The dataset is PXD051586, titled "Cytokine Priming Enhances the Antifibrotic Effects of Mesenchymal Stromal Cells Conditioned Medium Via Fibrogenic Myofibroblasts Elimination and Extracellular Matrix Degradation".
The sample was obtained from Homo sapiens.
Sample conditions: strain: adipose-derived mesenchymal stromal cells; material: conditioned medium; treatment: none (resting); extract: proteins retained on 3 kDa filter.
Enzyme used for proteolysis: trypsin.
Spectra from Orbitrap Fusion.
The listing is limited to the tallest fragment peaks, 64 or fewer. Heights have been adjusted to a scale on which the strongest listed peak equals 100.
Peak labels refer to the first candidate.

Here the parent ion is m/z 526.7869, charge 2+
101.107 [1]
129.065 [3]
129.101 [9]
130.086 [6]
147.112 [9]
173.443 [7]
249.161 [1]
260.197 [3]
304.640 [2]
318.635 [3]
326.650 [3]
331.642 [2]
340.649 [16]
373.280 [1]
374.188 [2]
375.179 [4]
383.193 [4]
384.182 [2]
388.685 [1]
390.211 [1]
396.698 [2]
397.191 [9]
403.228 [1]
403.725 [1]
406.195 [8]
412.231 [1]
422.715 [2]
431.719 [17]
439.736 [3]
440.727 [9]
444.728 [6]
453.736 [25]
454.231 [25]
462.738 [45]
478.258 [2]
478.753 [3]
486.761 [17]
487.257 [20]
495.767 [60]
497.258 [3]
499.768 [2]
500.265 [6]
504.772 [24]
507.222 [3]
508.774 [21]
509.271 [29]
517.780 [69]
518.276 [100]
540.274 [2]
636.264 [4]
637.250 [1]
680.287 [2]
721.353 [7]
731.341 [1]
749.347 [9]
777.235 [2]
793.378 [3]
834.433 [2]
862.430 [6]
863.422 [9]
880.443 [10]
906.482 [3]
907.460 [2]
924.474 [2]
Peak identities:
* 147.11 = y1
* 260.20 = y2
* 373.28 = y3
* 540.27 = y4
* 412.23 = y7++
* 680.29 = b6
* 793.38 = b7
* 129.10 = y1-H2O
* 130.09 = y1-NH3
* 403.23 = y7-H2O++
* 403.73 = y7-NH3++
* 906.48 = y8-H2O
* 517.78 = prec-H2O++
* 518.28 = prec-NH3++
* 101.11 = imm K
Putative peptide: QTALVELLK and a calcium ion in place of two protons (+37.947 Da), position not fixed by the fragments, probability 0.30
Neutral mass: 1051.559 Da